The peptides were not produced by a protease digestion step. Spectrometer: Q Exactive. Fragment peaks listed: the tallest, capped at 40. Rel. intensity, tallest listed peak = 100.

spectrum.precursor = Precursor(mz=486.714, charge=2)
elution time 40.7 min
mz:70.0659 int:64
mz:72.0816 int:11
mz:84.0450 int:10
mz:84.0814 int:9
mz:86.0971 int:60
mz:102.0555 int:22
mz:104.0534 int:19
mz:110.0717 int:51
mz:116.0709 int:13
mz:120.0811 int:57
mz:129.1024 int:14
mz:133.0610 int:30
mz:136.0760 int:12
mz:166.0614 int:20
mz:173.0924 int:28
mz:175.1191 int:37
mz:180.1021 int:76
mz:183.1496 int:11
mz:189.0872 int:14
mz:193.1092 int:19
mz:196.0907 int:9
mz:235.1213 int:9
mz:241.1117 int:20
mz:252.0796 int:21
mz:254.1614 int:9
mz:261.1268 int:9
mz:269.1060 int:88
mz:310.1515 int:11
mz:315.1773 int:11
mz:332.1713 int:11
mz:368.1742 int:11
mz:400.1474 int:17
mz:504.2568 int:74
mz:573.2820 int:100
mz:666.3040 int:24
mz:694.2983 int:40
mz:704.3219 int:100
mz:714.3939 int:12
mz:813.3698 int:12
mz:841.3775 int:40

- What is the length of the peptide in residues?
  8 residues.

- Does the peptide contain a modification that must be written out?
  Reportable modification: yes; oxidation on M6.

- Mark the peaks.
  70.0659	Imm-P
104.0534	Imm-M
110.0717	Imm-H
173.0924	y2
241.1117	a2
254.1614	internal-PR
269.1060	b2
400.1474	b3
573.2820	y5
704.3219	y6
841.3775	y7

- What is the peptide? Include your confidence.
  MHMPRM[+15.9949]PG
ID confidence: 99%

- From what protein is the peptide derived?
  Enamelin (ENAM, Q9NRM1), residues 42 to 49.

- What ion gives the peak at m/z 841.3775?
  mz=841.3775; ion=y7; description=the last 7 residues (HMPRMPG), charge 1+

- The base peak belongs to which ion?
  The ion observed at m/z 704.3219 is y6. It represents the last 6 residues (MPRMPG), charge 1+.

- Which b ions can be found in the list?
  b2 and b3.